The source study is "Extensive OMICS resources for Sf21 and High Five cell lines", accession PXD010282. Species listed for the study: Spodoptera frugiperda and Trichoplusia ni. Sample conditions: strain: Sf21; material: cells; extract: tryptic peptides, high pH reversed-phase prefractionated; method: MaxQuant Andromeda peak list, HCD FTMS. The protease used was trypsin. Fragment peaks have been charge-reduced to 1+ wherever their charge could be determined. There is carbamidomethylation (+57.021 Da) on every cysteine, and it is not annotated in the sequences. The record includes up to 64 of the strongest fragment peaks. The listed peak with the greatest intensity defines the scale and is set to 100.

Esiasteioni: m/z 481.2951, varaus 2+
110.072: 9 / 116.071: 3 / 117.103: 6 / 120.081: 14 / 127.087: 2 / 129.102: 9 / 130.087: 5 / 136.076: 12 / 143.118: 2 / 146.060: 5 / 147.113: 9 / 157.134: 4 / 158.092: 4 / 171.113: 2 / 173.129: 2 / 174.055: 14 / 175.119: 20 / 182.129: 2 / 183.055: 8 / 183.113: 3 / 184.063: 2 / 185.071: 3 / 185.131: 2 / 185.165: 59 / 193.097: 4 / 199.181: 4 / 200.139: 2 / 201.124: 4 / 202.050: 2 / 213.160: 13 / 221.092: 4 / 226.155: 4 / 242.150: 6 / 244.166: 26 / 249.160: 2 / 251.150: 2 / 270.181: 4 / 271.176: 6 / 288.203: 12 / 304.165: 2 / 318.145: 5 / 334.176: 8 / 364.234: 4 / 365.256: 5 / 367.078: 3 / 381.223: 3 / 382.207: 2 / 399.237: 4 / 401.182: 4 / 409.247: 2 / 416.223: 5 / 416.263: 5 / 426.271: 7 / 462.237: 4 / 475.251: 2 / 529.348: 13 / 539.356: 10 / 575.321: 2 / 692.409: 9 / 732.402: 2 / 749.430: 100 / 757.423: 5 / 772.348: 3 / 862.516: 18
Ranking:
- VLGYIQIR, probability 99%
Error: -0.0 ppm
Matched intensity: 59%
Bonds covered: 7 of 7
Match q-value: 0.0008
Order taken from the database: none
Fragment annotation:
Y immonium 136.076
int LG-CO 143.118
y1-NH3 158.092
int LG 171.113
y1 175.119
a2 185.165
int GY-CO 193.097
b2 213.160
int GY 221.092
int IQ 242.150
b3 270.181
y2-NH3 271.176
y2 288.203
int LGY 334.176
y3-NH3 399.237
y3 416.263
int GYIQ 462.237
y4 529.348
y5 692.409
y6-NH3 732.402
y6 749.430
y7 862.516